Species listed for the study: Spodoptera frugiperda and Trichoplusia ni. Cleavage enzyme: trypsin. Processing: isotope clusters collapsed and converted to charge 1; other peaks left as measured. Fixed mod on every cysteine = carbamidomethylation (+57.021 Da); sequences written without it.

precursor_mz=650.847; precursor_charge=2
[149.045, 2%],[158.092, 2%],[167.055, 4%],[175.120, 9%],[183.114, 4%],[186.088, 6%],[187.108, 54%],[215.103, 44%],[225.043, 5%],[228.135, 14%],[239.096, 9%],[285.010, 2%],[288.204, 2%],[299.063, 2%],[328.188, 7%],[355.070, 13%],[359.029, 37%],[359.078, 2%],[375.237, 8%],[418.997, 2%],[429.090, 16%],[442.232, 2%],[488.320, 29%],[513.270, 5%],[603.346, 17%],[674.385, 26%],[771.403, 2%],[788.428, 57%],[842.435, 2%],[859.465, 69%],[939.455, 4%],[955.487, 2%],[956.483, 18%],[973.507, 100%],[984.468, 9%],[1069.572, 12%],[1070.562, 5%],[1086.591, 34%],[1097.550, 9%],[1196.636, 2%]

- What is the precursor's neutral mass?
  1299.679 Da, i.e. (m/z − 1.00728) × 2.

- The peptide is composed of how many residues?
  A total of 12 residues.

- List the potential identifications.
  DVLNANADLSIR
Estimated confidence: 99%

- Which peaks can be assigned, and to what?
  y1-NH3+	158.09
y1+	175.12
int NA	186.09
a2+	187.11
b2+	215.10
int LN	228.14
y2+	288.20
b3+	328.19
y3+	375.24
b4+	442.23
y4+	488.32
b5+	513.27
y5+	603.35
y6+	674.39
y7-NH3+	771.40
y7+	788.43
y8-NH3+	842.44
y8+	859.47
y9-NH3+	956.48
y9+	973.51
y10-NH3+	1069.57
y10+	1086.59

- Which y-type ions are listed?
  y1, y2, y3, y4, y5, y6, y7, y8, y9 and y10.